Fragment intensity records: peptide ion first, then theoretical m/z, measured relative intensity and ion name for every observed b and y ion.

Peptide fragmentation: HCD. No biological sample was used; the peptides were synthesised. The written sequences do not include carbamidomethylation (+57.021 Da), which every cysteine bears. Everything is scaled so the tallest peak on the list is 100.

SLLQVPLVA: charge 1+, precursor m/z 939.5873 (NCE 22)
(189.123, 1.0) y_2;(201.123, 0.8) b_2;(302.207, 0.4) y_3;(314.207, 2.6) b_3;(399.260, 95.9) y_4;
(442.266, 26.1) b_4;(498.329, 12.5) y_5;(541.334, 100.0) b_5;(626.387, 4.7) y_6;(638.387, 3.3) b_6;
(739.471, 2.5) y_7;(751.471, 16.3) b_7;(850.540, 55.4) b_8

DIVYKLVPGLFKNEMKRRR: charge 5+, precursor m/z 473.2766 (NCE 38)
(175.119, 100.0) y_1;(229.118, 38.9) b_2;(328.187, 26.5) b_3;(331.220, 3.8) y_2;(373.217, 5.4) y_8+++;
(373.732, 11.3) y_5++;(422.240, 8.5) y_9+++;(438.253, 6.9) y_6++;(459.935, 8.2) y_10+++;(464.779, 2.1) b_8++;
(478.942, 25.1) y_11+++;(495.275, 36.4) y_7++;(511.293, 95.0) y_12+++;(544.316, 6.5) y_13+++;(559.322, 50.4) y_8++;
(619.345, 8.2) b_5;(632.856, 59.5) y_9++;(689.398, 21.1) y_10++;(717.909, 53.6) y_11++;(732.429, 20.3) b_6;
(766.436, 73.1) y_12++;(815.970, 9.8) y_13++;(831.497, 2.5) b_7;(872.512, 5.3) y_14++

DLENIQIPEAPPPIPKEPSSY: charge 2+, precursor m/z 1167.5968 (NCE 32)
(229.118, 17.9) b_2;(358.161, 33.8) b_3;(453.198, 24.4) y_4;(472.204, 43.6) b_4;(585.288, 69.1) b_5;
(713.346, 35.7) b_6;(807.388, 65.2) y_7;(826.430, 23.7) b_7;(1114.578, 30.8) y_10;(1211.631, 100.0) y_11;
(1282.668, 14.9) y_12;(1508.763, 39.5) y_14

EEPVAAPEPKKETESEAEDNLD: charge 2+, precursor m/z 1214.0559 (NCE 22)
(526.251, 17.4) b_5;(597.288, 49.0) b_6;(676.278, 10.2) y_6;(823.383, 10.2) b_8;(892.353, 5.6) y_8;
(915.916, 8.2) y_16++;(951.434, 17.1) y_17++;(976.460, 22.3) b_18++;(986.953, 17.2) y_18++;(1033.974, 60.3) b_19++;
(1085.013, 65.8) y_20++;(1090.995, 30.2) b_20++;(1147.537, 100.0) b_21++;(1149.535, 12.0) y_21++;(1604.729, 7.9) y_14;
(1830.824, 10.1) y_16

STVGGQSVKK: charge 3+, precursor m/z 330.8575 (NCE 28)
(147.113, 30.5) y_1;(189.087, 25.4) b_2;(275.208, 25.1) y_2;(295.187, 2.6) y_5++;(323.698, 12.0) y_6++;
(352.208, 53.6) y_7++;(374.276, 7.2) y_3;(401.743, 13.3) y_8++;(461.308, 30.4) y_4;(589.367, 5.6) y_5;
(646.388, 18.3) y_6;(703.410, 100.0) y_7

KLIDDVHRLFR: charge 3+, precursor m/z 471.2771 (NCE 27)
(175.119, 12.5) y_1;(242.186, 3.4) b_2;(322.187, 1.8) y_2;(414.254, 23.3) y_6++;(435.271, 1.4) y_3;
(470.297, 2.1) b_4;(471.767, 53.6) y_7++;(529.281, 18.6) y_8++;(585.324, 3.7) b_5;(585.823, 89.6) y_9++;
(642.365, 100.0) y_10++

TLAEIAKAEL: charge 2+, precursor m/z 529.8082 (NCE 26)
(132.102, 9.3) y_1;(215.139, 72.8) b_2;(261.145, 1.0) y_2;(286.176, 20.0) b_3;(322.703, 1.2) y_6++;
(332.182, 1.5) y_3;(364.221, 0.2) b_7++;(387.224, 3.4) y_7++;(399.740, 0.7) b_8++;(415.219, 15.3) b_4;
(422.742, 3.5) y_8++;(460.277, 12.9) y_4;(464.261, 2.8) b_9++;(479.284, 2.6) y_9++;(528.303, 3.9) b_5;
(531.314, 31.6) y_5;(599.340, 2.1) b_6;(644.398, 30.2) y_6;(727.435, 1.4) b_7;(773.440, 27.8) y_7;
(798.472, 5.1) b_8;(844.477, 100.0) y_8;(927.515, 10.7) b_9;(957.562, 1.1) y_9

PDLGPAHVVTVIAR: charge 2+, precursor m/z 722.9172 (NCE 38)
(175.119, 84.5) y_1;(213.087, 100.0) b_2;(246.156, 17.3) y_2;(326.171, 16.1) b_3;(359.240, 21.9) y_3;
(383.193, 11.9) b_4;(447.780, 44.8) y_8++;(458.309, 7.1) y_4;(531.825, 25.0) y_10++;(559.356, 33.2) y_5;
(560.335, 46.4) y_11++;(616.877, 29.8) y_12++;(658.425, 97.7) y_6;(674.391, 11.7) y_13++;(688.341, 10.8) b_7;
(757.493, 84.3) y_7;(787.410, 10.6) b_8;(886.478, 11.2) b_9;(894.552, 53.0) y_8;(965.589, 26.5) y_9;
(1062.642, 36.7) y_10;(1119.663, 46.9) y_11

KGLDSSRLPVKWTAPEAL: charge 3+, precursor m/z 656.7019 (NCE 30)
(132.102, 36.7) y_1;(186.124, 4.8) b_2;(203.139, 42.7) y_2;(299.208, 4.5) b_3;(332.182, 3.1) y_3;
(372.704, 3.9) b_7++;(414.235, 12.9) b_4;(429.234, 62.4) y_4;(477.772, 2.8) b_9++;(500.271, 6.2) y_5;
(501.267, 2.0) b_5;(527.306, 10.1) b_10++;(556.311, 4.2) y_10++;(591.354, 15.7) b_11++;(601.319, 5.9) y_6;
(684.393, 13.6) b_12++;(734.420, 1.6) y_13++;(734.917, 17.7) b_13++;(744.400, 3.8) b_7;(770.436, 100.0) b_14++;
(777.936, 5.6) y_14++;(787.398, 2.7) y_7;(818.962, 7.4) b_15++;(835.449, 5.7) y_15++;(857.484, 7.2) b_8;
(883.483, 37.5) b_16++;(891.991, 3.6) y_16++;(919.002, 20.7) b_17++;(920.502, 16.8) y_17++;(1053.605, 10.7) b_10;
(1181.700, 2.3) b_11

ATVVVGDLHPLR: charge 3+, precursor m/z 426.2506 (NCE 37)
(173.092, 18.5) b_2;(175.119, 26.5) y_1;(193.132, 0.9) y_3++;(261.661, 17.0) y_4++;(272.160, 3.2) b_3;
(288.203, 3.9) y_2;(318.203, 7.4) y_5++;(371.229, 0.6) b_4;(375.716, 3.7) y_6++;(385.256, 100.0) y_3;
(404.227, 18.6) y_7++;(453.761, 12.3) y_8++;(495.274, 2.1) b_10++;(503.296, 1.0) y_9++;(522.315, 28.2) y_4;
(635.399, 43.8) y_5;(750.426, 7.8) y_6;(807.447, 49.5) y_7;(906.516, 21.1) y_8;(1005.584, 2.6) y_9

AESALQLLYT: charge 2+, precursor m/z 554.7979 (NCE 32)
(120.066, 71.2) y_1;(201.087, 40.3) b_2;(283.129, 100.0) y_2;(288.119, 14.6) b_3;(359.156, 10.1) b_4;
(472.240, 23.0) b_5;(600.299, 34.3) b_6;(713.383, 54.2) b_7;(826.467, 18.0) b_8